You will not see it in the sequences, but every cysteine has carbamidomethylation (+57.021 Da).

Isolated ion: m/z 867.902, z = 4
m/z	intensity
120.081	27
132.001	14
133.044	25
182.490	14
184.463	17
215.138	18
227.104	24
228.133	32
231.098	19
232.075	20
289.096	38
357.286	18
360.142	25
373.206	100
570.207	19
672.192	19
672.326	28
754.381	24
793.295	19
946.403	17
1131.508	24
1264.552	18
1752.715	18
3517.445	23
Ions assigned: y3 +PEK 373.206, y10 1264.552, b2 +LN 228.133, b6 672.326, b7-17 754.381, int. TEE 360.142, int. PDFCCL 793.295, Imm-F 120.081, Imm-C(cam) 133.044
Peptide call: LNLEMAVTEEMIEIACQTQPDFCCLVPEK (uncertain, 60%)
Precursor neutral mass: 3467.579 Da

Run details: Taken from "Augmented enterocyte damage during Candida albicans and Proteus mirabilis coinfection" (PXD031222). Species listed for the study: Candida albicans and Proteus mirabilis HI4320. Conditions of this sample: strain: HI4320; medium: KBM cell culture medium; treatment: none (unconditioned medium); time: 5 h. Proteins were digested with trypsin. Mass spectrometer: Q Exactive HF.